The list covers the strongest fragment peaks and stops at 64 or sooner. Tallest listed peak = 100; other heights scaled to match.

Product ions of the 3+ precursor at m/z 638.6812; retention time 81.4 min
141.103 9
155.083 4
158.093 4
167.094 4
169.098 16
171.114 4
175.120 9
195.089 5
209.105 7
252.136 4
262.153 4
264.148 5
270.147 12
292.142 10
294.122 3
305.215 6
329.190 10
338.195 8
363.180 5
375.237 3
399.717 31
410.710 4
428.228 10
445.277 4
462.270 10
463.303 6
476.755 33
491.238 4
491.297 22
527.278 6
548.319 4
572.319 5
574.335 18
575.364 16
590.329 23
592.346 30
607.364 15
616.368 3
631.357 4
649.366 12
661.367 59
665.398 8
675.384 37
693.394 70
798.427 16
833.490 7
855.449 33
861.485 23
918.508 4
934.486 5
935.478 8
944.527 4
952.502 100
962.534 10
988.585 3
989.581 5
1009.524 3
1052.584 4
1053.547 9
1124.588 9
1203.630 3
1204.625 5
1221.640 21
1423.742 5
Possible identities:
- [TMTpro]-WTTPATPGHAQSLSR (99%)
PTMs: a TMTpro tag on the N-terminus
Formula: C78[13C]7H133N23[15N]2O25
Monoisotopic mass: 1913.0080 Da
Precursor error: +7.2 ppm
Matched intensity: 87%
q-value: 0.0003
From protein: Signal-induced proliferation-associated 1-like protein 3 (Sipa1l3, G3X9J0)
Organism: Mus musculus
Neutral mass: 1913.022 Da
Fragment assignments:
141.103 9 internal PA-28
155.083 4 internal PG
158.093 4 y_1-17
167.094 4 internal GH-28
169.098 16 internal PA
171.114 4 unknown
175.120 9 y_1
195.089 5 internal GH
209.105 7 internal HA
252.136 4 internal TPA-18
262.153 4 y_2
264.148 5 unknown
270.147 12 internal TPA
292.142 10 internal PGH
294.122 3 unknown
305.215 6 cleaved tag
329.190 10 unknown
338.195 8 unknown
363.180 5 internal PGHA
375.237 3 y_3
399.717 31 y_7(2+)
410.710 4 unknown
428.228 10 y_8(2+)
445.277 4 unknown
462.270 10 y_4
463.303 6 a_1
476.755 33 y_9(2+)
491.238 4 internal PGHAQ
491.297 22 b_1
527.278 6 y_10(2+)
548.319 4 unknown
572.319 5 y_5-18
574.335 18 b_2-18
575.364 16 unknown
590.329 23 y_5
592.346 30 b_2
607.364 15 unknown
616.368 3 unknown
631.357 4 unknown
649.366 12 unknown
661.367 59 y_6
665.398 8 a_3
675.384 37 b_3-18
693.394 70 b_3
798.427 16 y_7
833.490 7 a_5
855.449 33 y_8
861.485 23 b_5
918.508 4 unknown
934.486 5 y_9-18
935.478 8 y_9-17
944.527 4 b_6-18
952.502 100 y_9
962.534 10 b_6
988.585 3 unknown
989.581 5 unknown
1009.524 3 unknown
1052.584 4 unknown
1053.547 9 y_10
1124.588 9 y_11
1203.630 3 y_12-18
1204.625 5 y_12-17
1221.640 21 y_12
1423.742 5 y_14

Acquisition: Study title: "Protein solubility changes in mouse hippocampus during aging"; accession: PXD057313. Source species: Mus musculus. Recorded for this sample: run type: fraction series; material: hippocampus; fraction: 1. The protein sample was treated with trypsin for digestion. MS/MS on Orbitrap Exploris 480, fragmentation by HCD.